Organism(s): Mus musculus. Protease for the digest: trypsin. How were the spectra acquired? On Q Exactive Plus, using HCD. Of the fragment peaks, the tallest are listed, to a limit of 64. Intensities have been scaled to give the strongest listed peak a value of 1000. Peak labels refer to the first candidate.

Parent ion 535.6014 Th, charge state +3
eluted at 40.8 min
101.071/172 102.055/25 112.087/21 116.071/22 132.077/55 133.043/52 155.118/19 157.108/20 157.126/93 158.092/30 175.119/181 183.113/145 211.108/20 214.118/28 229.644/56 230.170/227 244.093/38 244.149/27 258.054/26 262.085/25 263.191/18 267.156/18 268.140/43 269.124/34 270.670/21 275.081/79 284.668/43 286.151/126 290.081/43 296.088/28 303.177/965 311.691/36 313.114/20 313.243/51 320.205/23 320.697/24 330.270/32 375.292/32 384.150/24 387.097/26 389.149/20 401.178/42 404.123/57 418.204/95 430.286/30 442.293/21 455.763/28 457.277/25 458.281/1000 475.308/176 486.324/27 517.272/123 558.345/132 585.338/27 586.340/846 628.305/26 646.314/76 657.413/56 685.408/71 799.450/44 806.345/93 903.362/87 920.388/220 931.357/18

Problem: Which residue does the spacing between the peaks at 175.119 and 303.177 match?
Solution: The interval measures 128.058 and matches glutamine (Q), residue mass 128.059.

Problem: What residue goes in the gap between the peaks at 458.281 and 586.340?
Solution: Observed difference: 128.059. Matching residue: glutamine (Q). Residue mass: 128.059.

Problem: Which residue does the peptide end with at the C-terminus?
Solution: R (arginine).

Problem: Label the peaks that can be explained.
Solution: 175.119 is y1 +R | 303.177 is y2 +Q | 418.204 is y3 +D | 517.272 is y4 +V | 646.314 is y5 +E | 806.345 is y6 +C[+57.0215] | 920.388 is y7 +N | 458.281 is b1 +[+229.1629]-K[+100.0160] | 229.644 is b1²⁺ | 586.340 is b2 +Q | 685.408 is b3 +V | 799.450 is b4 +N | 157.108 is y1-H2O | 158.092 is y1-NH3 | 286.151 is y2-NH3 | 401.178 is y3-NH3 | 628.305 is y5-H2O | 903.362 is y7-NH3 | 284.668 is b2-H2O²⁺ | 430.286 is a1 | 558.345 is a2 | 657.413 is a3 | 214.118 is int(VN) | 244.093 is int(DQ) | 262.085 is int(C[+57.0215]E-CO) | 275.081 is int(NC[+57.0215]) | 290.081 is int(C[+57.0215]E) | 389.149 is int(C[+57.0215]EV) | 404.123 is int(NC[+57.0215]E) | 101.071 is immonium Q | 102.055 is immonium E | 112.087 is immonium R-NH3 | 133.043 is immonium C(cam) | 230.170 is cleaved tag

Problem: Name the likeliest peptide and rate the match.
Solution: [+229.1629]-K[+100.0160]QVNC[+57.0215]EVDQR
Estimated confidence: 0.90

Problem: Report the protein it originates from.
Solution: Acetyl-CoA carboxylase 1 (Acaca, Q5SWU9), residues 1337 to 1346.

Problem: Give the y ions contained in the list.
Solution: y1, y2, y3, y4, y5, y6 and y7.

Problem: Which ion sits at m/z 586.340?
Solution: m/z 586.340 = b2; the first 2 residues (KQ), charge 1+.